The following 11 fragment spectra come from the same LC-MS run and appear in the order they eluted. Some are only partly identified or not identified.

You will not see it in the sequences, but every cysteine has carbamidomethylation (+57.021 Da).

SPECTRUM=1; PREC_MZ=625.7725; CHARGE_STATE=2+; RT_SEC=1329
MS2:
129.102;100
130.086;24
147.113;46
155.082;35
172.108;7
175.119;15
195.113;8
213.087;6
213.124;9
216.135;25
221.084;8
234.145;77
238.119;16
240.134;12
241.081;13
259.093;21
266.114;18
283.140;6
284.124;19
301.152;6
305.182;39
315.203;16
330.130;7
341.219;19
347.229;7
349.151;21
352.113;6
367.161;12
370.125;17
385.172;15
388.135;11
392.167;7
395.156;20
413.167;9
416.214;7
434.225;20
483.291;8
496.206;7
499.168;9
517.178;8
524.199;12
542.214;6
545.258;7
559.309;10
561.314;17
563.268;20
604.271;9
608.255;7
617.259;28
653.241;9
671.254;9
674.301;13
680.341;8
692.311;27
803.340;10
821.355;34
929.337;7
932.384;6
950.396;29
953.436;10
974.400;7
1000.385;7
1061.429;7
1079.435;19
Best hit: [+43.0058]-KEEEEEEASK (confidence 99%)
Molecular formula: C49H79N13O25 | Precursor mass error: -0.4 ppm | Matched intensity: 65% | Order taken from the database: none
Assignments:
129.10 y(1)-H2O
130.09 y(1)-NH3
147.11 y(1)
172.11 b(1)
216.14 y(2)-H2O
234.15 y(2)
241.08 int. EE-H2O
259.09 int. EE
283.14 b(2)-H2O
284.12 b(2)-NH3
301.15 b(2)
305.18 y(3)
330.13 int. EEA
370.13 int. EEE-H2O
388.14 int. EEE
413.17 b(3)-NH3
416.21 y(4)-H2O
434.23 y(4)
517.18 int. EEEE
542.21 b(4)-NH3
545.26 y(5)-H2O
563.27 y(5)
617.26 parent-NH3^2
671.25 b(5)-NH3
674.30 y(6)-H2O
692.31 y(6)
803.34 y(7)-H2O
821.36 y(7)
929.34 b(7)-NH3
932.38 y(8)-H2O
950.40 y(8)
1061.43 y(9)-H2O
1079.44 y(9)

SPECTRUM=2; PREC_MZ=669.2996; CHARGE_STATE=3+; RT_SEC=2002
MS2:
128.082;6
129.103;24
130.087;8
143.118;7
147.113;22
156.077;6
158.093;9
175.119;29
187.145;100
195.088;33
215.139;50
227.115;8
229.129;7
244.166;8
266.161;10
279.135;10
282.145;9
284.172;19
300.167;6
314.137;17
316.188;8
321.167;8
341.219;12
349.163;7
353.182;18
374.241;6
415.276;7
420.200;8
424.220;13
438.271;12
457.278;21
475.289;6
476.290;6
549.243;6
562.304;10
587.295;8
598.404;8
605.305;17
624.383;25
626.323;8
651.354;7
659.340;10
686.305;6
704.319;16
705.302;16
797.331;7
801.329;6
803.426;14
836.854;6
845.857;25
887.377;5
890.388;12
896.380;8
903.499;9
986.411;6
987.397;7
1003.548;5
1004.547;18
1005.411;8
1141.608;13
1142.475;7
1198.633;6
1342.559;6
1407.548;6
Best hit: TLTPGGHAEHDGQ[+0.9840]PYCHK (confidence 99%)
Molecular formula: C85H124N26O29S | Precursor mass error: +1.1 ppm | Matched intensity: 44% | Order taken from the database: T1-L2, G5-H7, A8-E9, G12-Q13, P14-C16
Assignments:
129.10 y(1)-H2O
130.09 y(1)-NH3
147.11 y(1)
187.15 a(2)
215.14 b(2)
266.16 y(2)-H2O
284.17 y(2)
316.19 b(3)
349.16 int. PGGH
420.20 int. PGGHA
549.24 int. PGGHAE
704.32 y(5)
797.33 y(14)^2
836.85 y(15)-H2O^2
845.86 y(15)^2
887.38 y(16)-H2O^2
890.39 y(7)
896.38 y(16)^2
987.40 y(8)-H2O
1005.41 y(8)
1142.48 y(9)
1342.56 y(11)

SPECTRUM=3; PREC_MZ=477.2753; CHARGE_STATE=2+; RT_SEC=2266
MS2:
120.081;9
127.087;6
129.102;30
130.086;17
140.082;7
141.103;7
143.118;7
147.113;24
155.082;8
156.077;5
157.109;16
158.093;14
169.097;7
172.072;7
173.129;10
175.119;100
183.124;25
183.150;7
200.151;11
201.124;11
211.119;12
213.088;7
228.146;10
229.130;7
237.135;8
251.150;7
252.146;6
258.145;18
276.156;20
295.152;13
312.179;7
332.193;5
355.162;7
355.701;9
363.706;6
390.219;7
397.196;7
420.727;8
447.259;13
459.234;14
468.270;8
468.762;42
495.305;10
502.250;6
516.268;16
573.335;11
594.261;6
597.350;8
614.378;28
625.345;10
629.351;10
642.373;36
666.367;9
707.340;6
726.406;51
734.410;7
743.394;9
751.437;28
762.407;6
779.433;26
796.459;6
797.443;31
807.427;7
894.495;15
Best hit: RAPIGFHR (confidence 99%)
Molecular formula: C43H68N16O9 | Precursor mass error: +0.6 ppm | Matched intensity: 57% | Order taken from the database: none
Assignments:
120.08 imm(F)
141.10 int. AP-CO
157.11 y(1)-H2O
158.09 y(1)-NH3
169.10 int. AP
175.12 y(1)
200.15 a(2)
211.12 b(2)-NH3
228.15 b(2)
295.15 y(2)-NH3
312.18 y(2)
363.71 y(6)^2
390.22 b(7)^2
468.27 parent-H2O^2
468.76 parent-NH3^2
495.31 b(5)
516.27 y(4)
614.38 a(6)
625.35 b(6)-NH3
629.35 y(5)
642.37 b(6)
726.41 y(6)
751.44 a(7)
762.41 b(7)-NH3
779.43 b(7)
797.44 y(7)

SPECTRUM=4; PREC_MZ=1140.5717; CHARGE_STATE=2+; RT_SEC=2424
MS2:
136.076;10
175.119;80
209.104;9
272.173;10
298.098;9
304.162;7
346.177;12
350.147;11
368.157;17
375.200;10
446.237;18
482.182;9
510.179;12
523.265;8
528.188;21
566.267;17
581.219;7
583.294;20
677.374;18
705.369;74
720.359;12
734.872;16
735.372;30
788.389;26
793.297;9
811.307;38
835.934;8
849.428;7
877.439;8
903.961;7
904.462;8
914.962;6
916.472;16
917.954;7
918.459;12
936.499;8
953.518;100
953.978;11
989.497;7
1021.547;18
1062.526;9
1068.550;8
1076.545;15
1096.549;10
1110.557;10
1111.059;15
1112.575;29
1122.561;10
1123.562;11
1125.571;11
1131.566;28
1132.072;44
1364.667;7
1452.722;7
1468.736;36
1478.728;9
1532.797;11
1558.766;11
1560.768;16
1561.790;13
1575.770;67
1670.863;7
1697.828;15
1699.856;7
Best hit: LSYAGGRPPSYAGSPVHHAAER (confidence 90%)
Molecular formula: C100H150N32O30 | Precursor mass error: +4.1 ppm | Matched intensity: 48% | Order taken from the database: L1-R7, P9-Y11, A12-S14, P15-V16
Assignments:
136.08 imm(Y)
175.12 y(1)
209.10 int. HA
304.16 y(2)
346.18 b(3)-H2O
375.20 y(3)
446.24 y(4)
566.27 y(5)-NH3
583.29 y(5)
677.37 a(7)
705.37 b(7)
720.36 y(6)
788.39 y(15)^2
849.43 b(17)^2
916.47 y(8)
917.95 b(18)^2
918.46 b(18)^2 M+1
1131.57 y(11)
1132.07 parent-NH3^2
1364.67 b(14)
1478.73 y(14)
1532.80 a(16)
1560.77 b(16)
1575.77 y(15)
1697.83 b(17)

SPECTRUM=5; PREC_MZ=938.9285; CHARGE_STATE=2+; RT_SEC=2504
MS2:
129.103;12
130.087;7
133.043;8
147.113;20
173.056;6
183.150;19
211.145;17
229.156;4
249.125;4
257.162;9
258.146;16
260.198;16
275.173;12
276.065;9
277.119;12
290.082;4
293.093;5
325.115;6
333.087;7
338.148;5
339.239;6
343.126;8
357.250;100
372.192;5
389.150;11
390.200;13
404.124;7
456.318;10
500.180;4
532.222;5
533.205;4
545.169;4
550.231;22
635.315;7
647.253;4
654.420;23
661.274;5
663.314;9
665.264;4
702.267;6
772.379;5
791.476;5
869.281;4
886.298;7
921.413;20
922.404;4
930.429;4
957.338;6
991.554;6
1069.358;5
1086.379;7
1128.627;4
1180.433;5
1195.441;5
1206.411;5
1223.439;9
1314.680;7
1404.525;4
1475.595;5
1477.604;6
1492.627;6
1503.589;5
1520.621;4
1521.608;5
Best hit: [+43.0058]-ECTEGEHAEHPTVPLK (confidence 99%)
Molecular formula: C78H121N23O29S | Precursor mass error: +0.2 ppm | Matched intensity: 55% | Order taken from the database: T3-E4, G5-E6, P11-T12
Assignments:
129.10 y(1)-H2O
130.09 y(1)-NH3
133.04 imm(C(cam))
147.11 y(1)
173.06 b(1)
183.15 int. PL-CO
211.15 int. PL
260.20 y(2)
333.09 b(2)
338.15 int. EHA
339.24 y(3)-H2O
357.25 y(3)
456.32 y(4)
545.17 b(4)-H2O
654.42 y(6)
702.27 b(12)-H2O^2
791.48 y(7)
886.30 b(7)
957.34 b(8)
991.55 y(9)
1086.38 b(9)
1128.63 y(10)
1195.44 a(10)
1223.44 b(10)
1314.68 y(12)
1520.62 b(13)

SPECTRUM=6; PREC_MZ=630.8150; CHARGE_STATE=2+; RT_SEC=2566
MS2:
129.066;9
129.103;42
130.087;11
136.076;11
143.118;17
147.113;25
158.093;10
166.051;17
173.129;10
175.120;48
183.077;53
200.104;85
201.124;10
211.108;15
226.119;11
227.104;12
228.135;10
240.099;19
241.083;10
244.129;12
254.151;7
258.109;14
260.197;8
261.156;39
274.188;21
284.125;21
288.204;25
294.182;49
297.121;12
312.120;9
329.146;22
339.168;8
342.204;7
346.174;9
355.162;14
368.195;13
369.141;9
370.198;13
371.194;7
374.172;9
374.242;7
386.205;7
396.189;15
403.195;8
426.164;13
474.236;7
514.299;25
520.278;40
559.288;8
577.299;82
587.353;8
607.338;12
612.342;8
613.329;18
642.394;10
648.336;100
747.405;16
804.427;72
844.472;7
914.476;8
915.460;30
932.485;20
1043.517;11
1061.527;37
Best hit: AQEQGVAGPEFK (confidence 99%)
Molecular formula: C55H85N15O19 | Precursor mass error: +0.7 ppm | Matched intensity: 64% | Order taken from the database: A1-Q2, P9-E10
Assignments:
129.07 int. AG
129.10 y(1)-H2O
130.09 y(1)-NH3
147.11 y(1)
183.08 b(2)-NH3
200.10 b(2)
226.12 int. AGP
227.10 int. PE
228.14 int. GVA
240.10 int. QE-H2O
258.11 int. QE
284.13 int. GPE
294.18 y(2)
312.12 b(3)-NH3
329.15 b(3)
355.16 int. AGPE
374.17 int. PEF
520.28 y(4)
559.29 y(5)-H2O
577.30 y(5)
648.34 y(6)
747.41 y(7)
804.43 y(8)
914.48 y(9)-H2O
915.46 y(9)-NH3
932.49 y(9)
1043.52 y(10)-H2O
1061.53 y(10)

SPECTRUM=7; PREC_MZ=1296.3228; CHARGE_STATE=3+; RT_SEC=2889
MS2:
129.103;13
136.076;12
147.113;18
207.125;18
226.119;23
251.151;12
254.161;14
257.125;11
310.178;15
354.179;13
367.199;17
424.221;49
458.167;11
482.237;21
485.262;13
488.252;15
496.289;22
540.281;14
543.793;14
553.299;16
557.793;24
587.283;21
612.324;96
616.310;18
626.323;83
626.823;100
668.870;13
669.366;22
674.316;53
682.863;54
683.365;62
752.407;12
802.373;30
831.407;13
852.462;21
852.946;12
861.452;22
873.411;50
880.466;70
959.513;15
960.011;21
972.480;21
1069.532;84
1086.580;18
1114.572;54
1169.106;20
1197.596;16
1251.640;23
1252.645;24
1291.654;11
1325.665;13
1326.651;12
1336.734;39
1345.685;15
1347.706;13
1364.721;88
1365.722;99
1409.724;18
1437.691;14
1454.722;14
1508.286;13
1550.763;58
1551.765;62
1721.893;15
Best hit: RPLEQQQPHHIPTSAPVYQQPQQQPVAQSYGGYK at M+1 (confidence 55%); or RPLEQQQPHHIPTSAPVYQQ[+0.9840]PQQQPVAQSYGGYK (confidence 20%); or RPLEQQQPHHIPTSAPVYQ[+0.9840]QPQQQPVAQSYGGYK (confidence 15%)
Assignments, taking the likeliest candidate:
129.10 y(1)-H2O
136.08 imm(Y)
147.11 y(1)
226.12 int. QP
251.15 int. HI
254.16 b(2)
257.13 int. QQ
310.18 y(2)
354.18 int. QQP
367.20 y(3)
424.22 y(4)
482.24 int. QQQP
485.26 int. PHHI
488.25 int. PVYQ
496.29 b(4)
553.30 int. PTSAPV
557.79 b(9)^2
587.28 y(5)
616.31 int. PVYQQ
626.32 b(10)^2
626.82 b(10)^2 M+1
674.32 y(6)
682.86 b(11)^2
683.37 int. PHHIPT
752.41 b(6)
802.37 y(7)
831.41 y(15)-NH3^2
873.41 y(8)
880.47 b(7)
959.51 b(8)-H2O
972.48 y(9)
1069.53 y(10)
1086.58 a(9)
1114.57 b(9)
1197.60 y(11)
1251.64 b(10)
1252.65 b(10) M+1
1336.73 a(11)
1347.71 b(11)-NH3
1364.72 b(11)
1365.72 b(11) M+1
1550.76 y(14)
1551.77 y(14) M+1

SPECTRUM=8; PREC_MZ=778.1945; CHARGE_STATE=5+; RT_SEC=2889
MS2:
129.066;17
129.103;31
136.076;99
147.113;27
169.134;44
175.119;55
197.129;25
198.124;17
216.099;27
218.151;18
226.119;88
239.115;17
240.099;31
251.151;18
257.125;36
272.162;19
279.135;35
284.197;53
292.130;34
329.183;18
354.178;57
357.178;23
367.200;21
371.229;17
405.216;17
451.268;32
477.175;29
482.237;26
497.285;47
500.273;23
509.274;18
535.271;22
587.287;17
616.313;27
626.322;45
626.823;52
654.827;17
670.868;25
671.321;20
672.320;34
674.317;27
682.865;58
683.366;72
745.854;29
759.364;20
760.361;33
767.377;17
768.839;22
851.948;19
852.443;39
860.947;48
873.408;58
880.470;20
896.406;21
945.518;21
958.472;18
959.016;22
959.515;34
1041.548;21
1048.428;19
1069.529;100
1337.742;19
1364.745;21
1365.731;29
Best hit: RPLEQQQPHHIPTSAPVYQQPQQQPVAQSYGGYK at M+1 (confidence 85%); or anything else (confidence 15%)
Molecular formula: C173H261N51O52 | Matched intensity: 51% | Order taken from the database: R1-Q7, P8-H10, P12-A15, P16-V17, Y18-Q24, P25-V26, A27-Q28, Y30-G31, G32-Y33
Assignments:
129.10 y(1)-H2O
136.08 imm(Y)
147.11 y(1)
175.12 b(3)-H2O^2
354.18 int. QQP
357.18 int. PTSA
367.20 y(3)
482.24 int. QQQP
535.27 y(10)^2
587.29 y(5)
616.31 int. PVYQQ
626.32 b(10)^2
626.82 b(10)^2 M+1
654.83 y(12)-NH3^2
674.32 y(6)
682.87 b(11)^2
683.37 int. PHHIPT
767.38 y(14)-NH3^2
851.95 b(15)-H2O^2
852.44 b(15)-NH3^2
860.95 b(15)^2
873.41 y(8)
880.47 b(7)
959.02 b(17)^2
959.52 b(8)-H2O
1069.53 y(10)
1364.75 b(11)

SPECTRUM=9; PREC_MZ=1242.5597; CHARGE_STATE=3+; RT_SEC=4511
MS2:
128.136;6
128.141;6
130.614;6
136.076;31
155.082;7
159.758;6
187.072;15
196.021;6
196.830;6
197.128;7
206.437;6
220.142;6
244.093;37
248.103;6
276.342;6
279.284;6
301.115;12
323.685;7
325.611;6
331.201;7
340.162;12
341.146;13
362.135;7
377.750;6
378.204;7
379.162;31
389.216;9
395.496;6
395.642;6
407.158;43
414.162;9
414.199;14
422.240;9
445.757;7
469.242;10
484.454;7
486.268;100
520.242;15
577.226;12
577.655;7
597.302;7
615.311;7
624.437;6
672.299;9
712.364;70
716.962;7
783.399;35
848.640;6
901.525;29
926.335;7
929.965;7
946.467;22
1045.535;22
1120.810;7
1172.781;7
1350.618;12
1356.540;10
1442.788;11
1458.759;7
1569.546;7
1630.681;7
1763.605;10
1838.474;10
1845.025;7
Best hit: DAGYITSPGYPQDYPSHQNCEWIVYAPEPNQK at M+1 (confidence 90%)
Molecular formula: C167H234N42O54S | Matched intensity: 59% | Order taken from the database: D1-A2, T6-Y10, P11-I23, N30-K32
Assignments:
136.08 imm(Y)
155.08 int. PG
187.07 b(2)
244.09 b(3)
340.16 int. PNQ
341.15 int. PQD
378.20 int. YIT
379.16 a(4)
389.22 y(3)
407.16 b(4)
469.24 y(4)-NH3
486.27 y(4)
520.24 b(5)
597.30 y(5)-H2O
615.31 y(5)
712.36 y(6)
783.40 y(7)
946.47 y(8)
1045.54 y(9)
1350.62 y(22)^2

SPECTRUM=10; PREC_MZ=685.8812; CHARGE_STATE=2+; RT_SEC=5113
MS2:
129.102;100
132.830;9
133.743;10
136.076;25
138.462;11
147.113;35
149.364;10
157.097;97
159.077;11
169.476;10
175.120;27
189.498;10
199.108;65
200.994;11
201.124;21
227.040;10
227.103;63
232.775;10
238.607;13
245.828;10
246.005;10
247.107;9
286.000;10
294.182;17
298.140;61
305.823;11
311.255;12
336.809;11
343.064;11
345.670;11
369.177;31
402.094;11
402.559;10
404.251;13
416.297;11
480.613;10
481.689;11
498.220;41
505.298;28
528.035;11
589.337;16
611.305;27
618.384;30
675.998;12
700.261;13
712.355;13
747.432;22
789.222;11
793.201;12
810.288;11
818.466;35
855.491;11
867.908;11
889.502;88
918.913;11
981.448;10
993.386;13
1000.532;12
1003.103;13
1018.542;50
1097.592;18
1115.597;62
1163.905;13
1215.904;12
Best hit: [+43.0058]-LVPEAAEITASVK (confidence 99%)
Molecular formula: C60H103N15O21 | Precursor mass error: +1.9 ppm | Matched intensity: 62% | Order taken from the database: A10-V12
Assignments:
129.10 a(1)
147.11 y(1)
157.10 b(1)
159.08 int. AS
199.11 int. PE-CO
227.10 int. PE
298.14 int. PEA
369.18 int. PEAA
404.25 y(4)
498.22 int. PEAAE
505.30 y(5)
611.31 int. PEAAEI
618.38 y(6)
747.43 y(7)
818.47 y(8)
889.50 y(9)
1000.53 y(10)-H2O
1018.54 y(10)
1097.59 y(11)-H2O
1115.60 y(11)

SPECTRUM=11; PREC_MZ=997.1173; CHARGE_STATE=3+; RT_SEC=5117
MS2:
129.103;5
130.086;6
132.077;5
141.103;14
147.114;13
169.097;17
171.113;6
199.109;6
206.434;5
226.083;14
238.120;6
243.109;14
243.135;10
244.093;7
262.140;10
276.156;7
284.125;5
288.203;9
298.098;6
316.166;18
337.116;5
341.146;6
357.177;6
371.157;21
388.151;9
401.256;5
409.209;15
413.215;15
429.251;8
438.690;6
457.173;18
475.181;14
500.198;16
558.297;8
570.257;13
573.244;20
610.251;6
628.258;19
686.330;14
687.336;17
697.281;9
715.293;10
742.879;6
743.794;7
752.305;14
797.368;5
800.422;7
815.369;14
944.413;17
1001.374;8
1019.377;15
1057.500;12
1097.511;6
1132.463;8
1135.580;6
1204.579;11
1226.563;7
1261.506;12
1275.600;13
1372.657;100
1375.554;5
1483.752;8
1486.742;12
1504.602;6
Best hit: PTGDEQSSGCLENQLPAFLEELCHEK at M+1 (confidence 90%)
Molecular formula: C125H194N34O47S2 | Matched intensity: 72% | Order taken from the database: P1-T2, G3-D4, S8-C10, Q14-L15
Assignments:
129.10 y(1)-H2O
130.09 y(1)-NH3
141.10 int. PA-CO
147.11 y(1)
169.10 int. PA
171.11 a(2)
199.11 b(2)
226.08 int. EN-H2O
238.12 b(3)-H2O
243.11 int. NQ
243.14 int. LE
244.09 int. EN
276.16 y(2)
298.10 int. CH
316.17 int. PAF
357.18 int. LEN
371.16 b(4)
413.22 y(3)
429.25 int. LPAF
500.20 b(5)
558.30 int. PAFLE
573.24 y(4)
610.25 b(6)-H2O
628.26 b(6)
686.33 y(5)
687.34 int. PAFLEE
697.28 b(7)-H2O
715.29 b(7)
797.37 y(6)-H2O
815.37 y(6)
944.41 y(7)
1001.37 b(10)-H2O
1019.38 b(10)
1057.50 y(8)
1132.46 b(11)
1204.58 y(9)
1261.51 b(12)
1275.60 y(10)
1372.66 y(11)
1375.55 b(13)

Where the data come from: Material from Homo sapiens was analysed. The sample: clinical group: histologically normal; time: fetal; material: brain; extract: basic reversed-phase peptide fractionation; method: basic reversed-phase fractionation, LTQ Orbitrap Elite; fraction: 07. Digestion of the proteins employed trypsin. Fragmented by HCD.